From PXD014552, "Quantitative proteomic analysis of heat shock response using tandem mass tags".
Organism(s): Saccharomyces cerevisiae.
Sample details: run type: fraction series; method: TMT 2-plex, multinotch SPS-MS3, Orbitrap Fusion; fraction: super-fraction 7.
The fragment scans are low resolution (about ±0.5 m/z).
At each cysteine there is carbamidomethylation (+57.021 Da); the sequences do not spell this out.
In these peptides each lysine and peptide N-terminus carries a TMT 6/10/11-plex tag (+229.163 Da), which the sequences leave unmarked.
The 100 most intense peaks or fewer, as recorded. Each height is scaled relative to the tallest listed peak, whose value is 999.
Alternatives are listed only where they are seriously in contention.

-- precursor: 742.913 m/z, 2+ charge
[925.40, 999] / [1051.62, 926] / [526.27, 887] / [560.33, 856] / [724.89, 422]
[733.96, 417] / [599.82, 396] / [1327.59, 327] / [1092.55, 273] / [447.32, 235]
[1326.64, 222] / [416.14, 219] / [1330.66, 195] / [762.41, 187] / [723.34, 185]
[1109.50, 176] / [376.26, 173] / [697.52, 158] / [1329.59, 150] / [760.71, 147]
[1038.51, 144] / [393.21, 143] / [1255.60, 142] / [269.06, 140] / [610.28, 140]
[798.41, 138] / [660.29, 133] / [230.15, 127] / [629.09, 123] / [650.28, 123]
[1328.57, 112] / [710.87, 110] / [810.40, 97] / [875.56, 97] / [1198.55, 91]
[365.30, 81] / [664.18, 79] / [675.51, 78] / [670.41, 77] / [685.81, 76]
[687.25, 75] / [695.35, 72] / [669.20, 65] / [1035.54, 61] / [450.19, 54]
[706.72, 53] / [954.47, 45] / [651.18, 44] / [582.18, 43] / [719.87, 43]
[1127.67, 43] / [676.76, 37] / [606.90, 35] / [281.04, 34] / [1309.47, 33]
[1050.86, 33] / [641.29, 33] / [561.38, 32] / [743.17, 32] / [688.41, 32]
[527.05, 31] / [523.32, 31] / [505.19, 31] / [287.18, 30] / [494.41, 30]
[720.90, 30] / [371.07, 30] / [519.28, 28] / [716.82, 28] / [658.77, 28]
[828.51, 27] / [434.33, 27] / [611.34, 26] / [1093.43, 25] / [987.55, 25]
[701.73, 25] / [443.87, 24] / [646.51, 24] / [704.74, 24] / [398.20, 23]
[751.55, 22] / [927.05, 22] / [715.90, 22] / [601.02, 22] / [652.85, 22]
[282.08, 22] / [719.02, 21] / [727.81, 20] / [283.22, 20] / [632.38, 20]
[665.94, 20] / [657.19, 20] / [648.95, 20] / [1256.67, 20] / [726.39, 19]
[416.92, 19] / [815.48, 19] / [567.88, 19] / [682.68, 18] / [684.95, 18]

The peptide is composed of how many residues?
Residue count: 9.

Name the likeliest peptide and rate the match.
{"YGCLSDIAK": "99%"}

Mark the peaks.
ion	m/z
y1+	376.26
y2+	447.32
y3+	560.33
y4+	675.51
y5+	762.41
y6+	875.56
y7+	1035.54
y8+	1092.55
b1+	393.21
b2+	450.19
b3+	610.28
b4+	723.34
b5+	810.40
b6+	925.40
b7+	1038.51
b8+	1109.50
a1+	365.30
a3+	582.18
a4+	695.35
prec-H2O++	733.96
y3+ 13C	561.38
b3+ 13C	611.34
y8+ 13C	1093.43

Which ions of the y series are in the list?
y1, y2, y3, y4, y5, y6, y7 and y8.

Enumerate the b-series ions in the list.
b1, b2, b3, b4, b5, b6, b7 and b8.

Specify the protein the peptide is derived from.
Protein PBP4 (PBP4, Q07362), residues 172 to 180.